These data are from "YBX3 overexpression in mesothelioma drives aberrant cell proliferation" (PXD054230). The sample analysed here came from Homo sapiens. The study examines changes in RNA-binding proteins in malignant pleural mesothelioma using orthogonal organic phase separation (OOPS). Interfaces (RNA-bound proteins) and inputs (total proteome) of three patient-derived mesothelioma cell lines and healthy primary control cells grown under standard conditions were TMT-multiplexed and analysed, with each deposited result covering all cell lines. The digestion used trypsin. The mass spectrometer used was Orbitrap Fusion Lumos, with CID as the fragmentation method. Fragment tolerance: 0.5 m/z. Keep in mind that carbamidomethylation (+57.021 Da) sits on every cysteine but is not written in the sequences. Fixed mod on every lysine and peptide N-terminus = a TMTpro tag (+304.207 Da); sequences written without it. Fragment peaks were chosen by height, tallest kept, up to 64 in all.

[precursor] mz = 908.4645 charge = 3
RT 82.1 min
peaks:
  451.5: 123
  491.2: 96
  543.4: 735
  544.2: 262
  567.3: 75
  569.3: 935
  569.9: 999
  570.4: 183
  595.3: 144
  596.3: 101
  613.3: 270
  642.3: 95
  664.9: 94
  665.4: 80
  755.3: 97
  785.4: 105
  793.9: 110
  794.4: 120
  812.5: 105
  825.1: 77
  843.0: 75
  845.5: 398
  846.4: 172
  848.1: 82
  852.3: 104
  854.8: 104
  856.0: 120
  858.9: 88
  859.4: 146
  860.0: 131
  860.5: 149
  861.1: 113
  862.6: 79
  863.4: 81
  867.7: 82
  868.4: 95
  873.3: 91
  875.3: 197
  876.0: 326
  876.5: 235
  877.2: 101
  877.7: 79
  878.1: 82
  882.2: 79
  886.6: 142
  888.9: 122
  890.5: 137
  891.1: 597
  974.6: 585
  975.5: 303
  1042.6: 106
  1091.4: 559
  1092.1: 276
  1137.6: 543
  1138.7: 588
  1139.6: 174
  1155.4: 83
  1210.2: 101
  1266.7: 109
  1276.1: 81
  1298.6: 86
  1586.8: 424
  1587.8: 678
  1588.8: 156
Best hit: GEPSGIEPSGLEEPPGPFVPEAAR (prob. 0.90)
Mods: only the fixed ones
Bond coverage: 10 of 23
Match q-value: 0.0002
Protein match: LIM domain-containing protein ajuba (AJUBA, Q96IF1)
Protein positions: 299-322
Species: Homo sapiens
Measured neutral mass: 2722.372 Da
Residues whose order the peaks leave open: G1-E2, P3-I6, P8-G10, L11-E12, P17-F18, P20-R24
Labelled peaks:
b2 491.2
y5 543.4
y5 iso1 544.2
y11^2 569.3
y6 642.3
y14^2 755.3
b13^2 793.9
b6 845.5
b6 iso1 846.4
y8-H2O 868.4
b15-H2O^2 882.2
y8 886.6
b15^2 891.1
b7 974.6
b7 iso1 975.5
b19^2 1091.4
y11 1137.6
y12 1266.7
b13 1586.8